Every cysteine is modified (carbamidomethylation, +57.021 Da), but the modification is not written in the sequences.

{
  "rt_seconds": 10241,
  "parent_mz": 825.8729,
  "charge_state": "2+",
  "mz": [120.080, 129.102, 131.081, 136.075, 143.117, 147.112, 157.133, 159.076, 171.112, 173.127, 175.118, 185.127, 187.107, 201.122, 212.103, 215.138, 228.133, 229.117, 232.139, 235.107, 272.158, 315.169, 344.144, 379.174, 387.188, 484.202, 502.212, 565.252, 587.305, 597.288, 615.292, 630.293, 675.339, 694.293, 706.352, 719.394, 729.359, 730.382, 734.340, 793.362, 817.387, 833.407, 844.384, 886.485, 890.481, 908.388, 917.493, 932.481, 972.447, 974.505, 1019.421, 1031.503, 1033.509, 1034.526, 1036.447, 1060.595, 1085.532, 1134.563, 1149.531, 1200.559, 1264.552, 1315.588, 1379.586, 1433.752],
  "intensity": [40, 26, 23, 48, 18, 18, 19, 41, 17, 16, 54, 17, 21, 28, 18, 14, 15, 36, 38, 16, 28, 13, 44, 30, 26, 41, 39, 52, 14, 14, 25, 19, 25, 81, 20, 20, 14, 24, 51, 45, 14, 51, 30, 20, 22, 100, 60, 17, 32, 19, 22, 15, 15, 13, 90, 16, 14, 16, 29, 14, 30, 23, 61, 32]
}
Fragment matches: 131.08 a2, 157.13 internal-AI-CO, 159.08 b2, 175.12 y1, 185.13 internal-AI, 201.12 internal-ID-CO, 229.12 internal-ID, 232.14 y2, 272.16 b3, 344.14 internal-IDD, 379.17 y3, 387.19 b4, 484.20 b5-H2O, 502.21 b5, 565.25 y4, 587.31 a6, 597.29 b6-H2O, 615.29 b6, 630.29 y5-CH4SO, 694.29 y5, 729.36 y6-CH4SO, 793.36 y6, 908.39 y7, 972.45 y8-CH4SO, 1019.42 y8-NH3, 1036.45 y8, 1085.53 y9-CH4SO, 1149.53 y9, 1200.56 y10-CH4SO, 1264.55 y10, 1315.59 y11-CH4SO, 1379.59 y11
Best match: SAIDDLQDVEWM(+15.99)GR
Confidence: 99%
Competing matches: n/a
Modifications: oxidation on M12; Chemical formula: C69H107N19O26S; Calculated monoisotopic mass: 1649.7355 Da; Precursor mass error: -2.6 ppm; Bonds covered: 12 of 13; Measured neutral mass: 1649.731 Da; Stretches of unproven order: S1-A2

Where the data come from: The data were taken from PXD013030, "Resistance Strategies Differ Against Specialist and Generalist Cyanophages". Sample details: organism: Synechococcus; treatment: cyanophage infection. Protein cleavage by trypsin. Precursors were fragmented using HCD; instrument: Q Exactive.